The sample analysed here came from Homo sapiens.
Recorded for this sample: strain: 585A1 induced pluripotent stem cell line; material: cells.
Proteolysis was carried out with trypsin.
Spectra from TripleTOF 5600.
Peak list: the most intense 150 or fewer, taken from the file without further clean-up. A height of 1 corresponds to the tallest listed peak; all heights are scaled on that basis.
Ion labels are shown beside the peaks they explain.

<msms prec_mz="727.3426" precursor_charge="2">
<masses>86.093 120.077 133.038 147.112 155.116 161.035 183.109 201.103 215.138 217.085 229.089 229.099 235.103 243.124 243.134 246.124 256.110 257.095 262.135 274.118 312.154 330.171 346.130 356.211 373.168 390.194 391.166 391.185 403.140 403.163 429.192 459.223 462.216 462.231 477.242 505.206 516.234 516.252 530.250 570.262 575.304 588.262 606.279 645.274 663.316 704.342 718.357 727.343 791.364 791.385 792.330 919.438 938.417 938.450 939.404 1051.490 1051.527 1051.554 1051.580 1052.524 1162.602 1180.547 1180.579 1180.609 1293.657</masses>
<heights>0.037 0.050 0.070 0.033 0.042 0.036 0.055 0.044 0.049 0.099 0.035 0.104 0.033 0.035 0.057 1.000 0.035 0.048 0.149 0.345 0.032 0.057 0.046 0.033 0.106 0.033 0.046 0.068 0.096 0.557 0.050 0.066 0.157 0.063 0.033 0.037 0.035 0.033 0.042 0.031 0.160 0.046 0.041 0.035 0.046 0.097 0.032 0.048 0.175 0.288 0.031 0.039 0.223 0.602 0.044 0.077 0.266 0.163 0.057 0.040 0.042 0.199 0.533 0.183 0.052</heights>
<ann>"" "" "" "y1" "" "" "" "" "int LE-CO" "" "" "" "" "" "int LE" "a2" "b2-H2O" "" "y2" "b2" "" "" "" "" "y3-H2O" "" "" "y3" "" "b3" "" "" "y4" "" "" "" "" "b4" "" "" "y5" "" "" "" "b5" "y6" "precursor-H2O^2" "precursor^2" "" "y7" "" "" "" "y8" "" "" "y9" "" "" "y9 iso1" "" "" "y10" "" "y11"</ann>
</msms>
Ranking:
  C[Carbamidomethyl]LELFSELAEDK (99%)
PTMs: carbamidomethylation on C1
Elemental formula: C63H100N14O23S
Calculated mass: 1452.6806 Da
Precursor mass error: -6.9 ppm
Explained intensity: 63%
Bond coverage: 11 of 11
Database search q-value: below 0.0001
Species: Homo sapiens
Measured neutral mass: 1452.671 Da